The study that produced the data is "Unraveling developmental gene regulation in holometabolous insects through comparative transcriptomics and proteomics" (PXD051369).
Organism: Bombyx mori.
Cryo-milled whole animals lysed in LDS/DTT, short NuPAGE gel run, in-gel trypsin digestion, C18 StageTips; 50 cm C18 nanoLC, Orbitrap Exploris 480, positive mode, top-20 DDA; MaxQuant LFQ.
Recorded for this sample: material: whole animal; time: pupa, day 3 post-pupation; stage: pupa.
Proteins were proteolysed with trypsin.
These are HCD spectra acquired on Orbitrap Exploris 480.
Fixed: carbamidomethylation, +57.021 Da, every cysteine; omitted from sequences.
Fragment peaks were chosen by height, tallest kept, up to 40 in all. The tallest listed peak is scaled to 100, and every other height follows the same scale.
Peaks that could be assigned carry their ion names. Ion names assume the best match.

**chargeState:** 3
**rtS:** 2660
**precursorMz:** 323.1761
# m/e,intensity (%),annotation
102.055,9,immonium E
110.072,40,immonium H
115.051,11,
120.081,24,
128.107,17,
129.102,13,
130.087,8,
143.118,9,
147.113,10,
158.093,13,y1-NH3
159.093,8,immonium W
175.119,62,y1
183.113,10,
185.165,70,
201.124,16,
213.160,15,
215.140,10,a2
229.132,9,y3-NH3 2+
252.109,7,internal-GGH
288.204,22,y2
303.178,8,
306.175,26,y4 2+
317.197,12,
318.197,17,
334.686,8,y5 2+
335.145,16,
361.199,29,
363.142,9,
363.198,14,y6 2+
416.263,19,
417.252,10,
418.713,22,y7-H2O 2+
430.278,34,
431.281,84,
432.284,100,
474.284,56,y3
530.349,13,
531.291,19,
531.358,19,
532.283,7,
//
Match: LEGGHWIR
Est. probability: 65%
Runners-up: IEGGHWIR (confidence 30%)
These differ only by I and L, which have the same mass.
Precursor neutral mass: 966.506 Da